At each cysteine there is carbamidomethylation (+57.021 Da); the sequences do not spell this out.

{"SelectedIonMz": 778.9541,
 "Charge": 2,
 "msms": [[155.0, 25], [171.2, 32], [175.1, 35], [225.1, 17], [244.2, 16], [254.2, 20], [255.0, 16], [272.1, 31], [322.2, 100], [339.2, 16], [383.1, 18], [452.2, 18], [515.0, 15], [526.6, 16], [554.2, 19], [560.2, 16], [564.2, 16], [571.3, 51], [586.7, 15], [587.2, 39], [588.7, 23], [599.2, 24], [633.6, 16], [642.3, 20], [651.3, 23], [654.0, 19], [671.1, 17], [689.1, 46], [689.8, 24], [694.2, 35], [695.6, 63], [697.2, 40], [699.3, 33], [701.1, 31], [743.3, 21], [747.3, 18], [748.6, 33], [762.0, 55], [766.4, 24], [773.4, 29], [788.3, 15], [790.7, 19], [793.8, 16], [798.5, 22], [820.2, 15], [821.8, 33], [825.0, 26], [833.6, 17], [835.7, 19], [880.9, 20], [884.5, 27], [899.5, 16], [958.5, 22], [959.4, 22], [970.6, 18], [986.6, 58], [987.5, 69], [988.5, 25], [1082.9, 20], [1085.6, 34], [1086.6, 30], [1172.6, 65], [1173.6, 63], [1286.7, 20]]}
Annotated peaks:
- 1172.6: y11+
- 986.6: y9+
- 571.3: y5+ or b6+
- 587.2: y11++
- 175.1: y1+
- 694.2: y13++
- 1085.6: y10+
- 699.3: y6+
- 171.2: b2+
- 272.1: b3+
- 798.5: y7+
- 254.2: b3-H2O+
- 899.5: y8+
- 244.2: a3+
Best hit: AVTLSVSTVKPLGER
Chance of being right: 99%
Modifications: none | Molecular formula: C68H121N19O22 | Monoisotopic mass: 1555.8934 Da | Precursor error: +0.2 ppm | Bonds covered: 9 of 14 | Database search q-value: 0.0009 | Protein: Co-chaperonin GroES (groES, Q10WQ5) | Protein's organism: Trichodesmium erythraeum | Neutral mass: 1555.894 Da

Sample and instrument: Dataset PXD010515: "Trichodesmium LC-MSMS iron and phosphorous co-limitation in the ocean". The sample originates from Trichodesmium erythraeum IMS101. Sample conditions: strain: IMS101. Digestion protease: trypsin. Instrument used: Orbitrap Fusion. Fragment m/z values are accurate only to about 0.5.